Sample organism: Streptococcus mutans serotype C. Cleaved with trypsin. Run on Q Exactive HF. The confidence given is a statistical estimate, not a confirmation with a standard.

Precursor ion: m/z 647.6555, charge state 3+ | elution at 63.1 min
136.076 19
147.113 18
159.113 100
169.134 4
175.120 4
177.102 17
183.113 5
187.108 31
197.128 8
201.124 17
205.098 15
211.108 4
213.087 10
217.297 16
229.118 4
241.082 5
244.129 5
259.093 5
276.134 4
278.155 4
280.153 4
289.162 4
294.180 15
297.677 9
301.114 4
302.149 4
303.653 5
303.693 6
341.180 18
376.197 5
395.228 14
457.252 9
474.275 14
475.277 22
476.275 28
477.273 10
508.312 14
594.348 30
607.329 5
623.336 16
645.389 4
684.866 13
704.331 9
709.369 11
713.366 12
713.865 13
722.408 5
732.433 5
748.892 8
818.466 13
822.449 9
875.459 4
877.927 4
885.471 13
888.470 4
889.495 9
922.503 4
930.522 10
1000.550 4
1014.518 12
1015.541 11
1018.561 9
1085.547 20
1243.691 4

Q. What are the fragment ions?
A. 147.113 is y1; 294.180 is y2; 395.228 is y3; 508.312 is y4; 623.336 is y5; 722.408 is y6; 885.471 is y7; 1014.518 is y8; 1085.547 is y9; 607.329 is y10²⁺; 713.366 is y12²⁺; 748.892 is y13²⁺; 877.927 is y15²⁺; 187.108 is b2; 159.113 is a2; 201.124 is int. VE-CO; 211.108 is int. VE-H2O; 213.087 is int. PD; 229.118 is int. VE; 241.082 is int. EE-H2O; 244.129 is int. DK; 259.093 is int. EE; 341.180 is int. PDK; 136.076 is immonium Y; 713.865 is y12²⁺+i

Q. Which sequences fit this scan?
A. SVEEAPDKAEYVDITFK - confident

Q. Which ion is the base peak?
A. m/z 159.113 is due to a2, that is, the first 2 residues (SV), charge 1+, minus CO.